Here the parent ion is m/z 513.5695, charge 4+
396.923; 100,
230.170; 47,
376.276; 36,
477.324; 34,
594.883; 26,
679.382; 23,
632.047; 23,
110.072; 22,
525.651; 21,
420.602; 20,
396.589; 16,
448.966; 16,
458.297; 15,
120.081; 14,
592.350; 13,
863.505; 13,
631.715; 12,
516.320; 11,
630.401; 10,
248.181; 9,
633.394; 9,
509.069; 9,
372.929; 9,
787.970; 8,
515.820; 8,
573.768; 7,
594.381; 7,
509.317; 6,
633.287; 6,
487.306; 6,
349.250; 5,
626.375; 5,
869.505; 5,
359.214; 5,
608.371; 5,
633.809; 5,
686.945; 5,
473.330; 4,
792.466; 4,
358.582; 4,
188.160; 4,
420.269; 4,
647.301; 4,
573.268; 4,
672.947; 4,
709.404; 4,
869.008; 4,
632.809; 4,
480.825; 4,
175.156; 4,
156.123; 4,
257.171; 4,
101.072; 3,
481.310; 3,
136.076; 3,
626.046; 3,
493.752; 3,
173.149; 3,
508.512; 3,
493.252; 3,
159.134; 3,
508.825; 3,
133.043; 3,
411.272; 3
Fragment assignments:
cleaved tag: 230.170
b3 3+: 358.582
y1: 376.276
b4 3+: 396.923
b5 3+: 420.602
b6 3+: 458.297
y2: 477.324
b7 3+: 487.306
precursor-H2O 4+: 509.069
precursor-NH3 4+: 509.317
b8 3+: 525.651
y3: 592.350
b4 2+: 594.883
b5 2+: 630.401
y4: 679.382
b6 2+: 686.945
b8 2+: 787.970
y5: 792.466
y6: 863.505
Sequences that fit:
1. [+229.1629]-K[+229.1629]K[+229.1629]EDALSDTK[+229.1629] (0.99)
Modifications: a TMT 6/10/11-plex tag on the N-terminus, a TMT 6/10/11-plex tag on K1, a TMT 6/10/11-plex tag on K2 and a TMT 6/10/11-plex tag on K10
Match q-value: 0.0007
Species: Felis catus
Residues whose order the peaks leave open: K1-E3

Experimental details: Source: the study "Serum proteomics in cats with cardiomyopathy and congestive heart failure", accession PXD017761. Origin (species): Felis catus. Sample details: material: serum. Digestion was done with trypsin. The data come from Q Exactive.